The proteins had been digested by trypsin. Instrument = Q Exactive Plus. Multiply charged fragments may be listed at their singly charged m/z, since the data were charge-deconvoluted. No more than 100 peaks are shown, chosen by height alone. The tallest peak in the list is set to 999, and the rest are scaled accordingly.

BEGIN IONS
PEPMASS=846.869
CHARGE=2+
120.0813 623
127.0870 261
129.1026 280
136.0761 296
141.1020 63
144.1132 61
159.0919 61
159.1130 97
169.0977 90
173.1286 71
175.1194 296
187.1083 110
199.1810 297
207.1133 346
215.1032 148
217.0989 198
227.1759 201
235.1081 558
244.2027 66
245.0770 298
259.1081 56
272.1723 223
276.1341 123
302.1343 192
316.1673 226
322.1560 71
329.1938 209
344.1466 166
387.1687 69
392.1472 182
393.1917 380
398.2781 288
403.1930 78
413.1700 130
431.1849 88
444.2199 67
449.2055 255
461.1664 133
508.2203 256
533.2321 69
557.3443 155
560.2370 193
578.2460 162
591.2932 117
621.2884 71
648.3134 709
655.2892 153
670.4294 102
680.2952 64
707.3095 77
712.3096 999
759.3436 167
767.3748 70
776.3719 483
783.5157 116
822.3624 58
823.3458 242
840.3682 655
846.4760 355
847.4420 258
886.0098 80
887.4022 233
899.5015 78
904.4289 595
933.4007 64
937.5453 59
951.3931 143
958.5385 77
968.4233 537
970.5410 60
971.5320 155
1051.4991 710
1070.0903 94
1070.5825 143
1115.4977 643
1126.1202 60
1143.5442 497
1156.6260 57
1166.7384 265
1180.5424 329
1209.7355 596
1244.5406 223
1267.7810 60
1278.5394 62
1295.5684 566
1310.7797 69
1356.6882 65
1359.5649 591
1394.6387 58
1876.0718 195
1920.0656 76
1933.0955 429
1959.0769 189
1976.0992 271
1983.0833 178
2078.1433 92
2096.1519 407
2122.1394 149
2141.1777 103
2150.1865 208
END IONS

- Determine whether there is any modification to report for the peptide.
  Yes. Mods: oxidation on M13.

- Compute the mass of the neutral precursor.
  With 1.00728 as the proton mass, (m/z − 1.00728) × 2 = 1691.723 Da.

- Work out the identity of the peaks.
  175.12 -> y1+ +R; 322.16 -> y2+ +M[Oxidation]; 393.19 -> y3+ +A; 508.22 -> y4+ +D; 655.29 -> y5+ +F; 712.31 -> y6+ +G; 840.37 -> y7+ +Q; 968.42 -> y8+ +Q; 1115.50 -> y9+ +F; 1244.54 -> y10+ +E; 1359.56 -> y11+ +D; 235.11 -> b2+ +FS; 449.21 -> b4+ +VD; 578.25 -> b5+ +E; 329.19 -> y3-CH4SO+; 444.22 -> y4-CH4SO+; 591.29 -> y5-CH4SO+; 648.31 -> y6-CH4SO+; 776.37 -> y7-CH4SO+; 822.36 -> y7-H2O+; 823.35 -> y7-NH3+; 904.43 -> y8-CH4SO+; 951.39 -> y8-NH3+; 1051.50 -> y9-CH4SO+; 1180.54 -> y10-CH4SO+; 1295.57 -> y11-CH4SO+; 1394.64 -> y12-CH4SO+; 217.10 -> b2-H2O+; 316.17 -> b3-H2O+; 560.24 -> b5-H2O+; 707.31 -> b6-H2O+; 207.11 -> a2+; 302.13 -> internal-SVD; 344.15 -> internal-VDE; 392.15 -> internal-DEF; 120.08 -> imm. F

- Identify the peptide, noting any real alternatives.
  FSVDEFQQGFDAM[Oxidation]R
Estimated confidence: 0.99

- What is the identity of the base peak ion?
  m/z 712.3096 corresponds to y6+, i.e. the last 6 residues (GFDAMR), charge 1+.

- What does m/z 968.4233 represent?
  m/z 968.4233 corresponds to y8+, i.e. the last 8 residues (QQGFDAMR), charge 1+.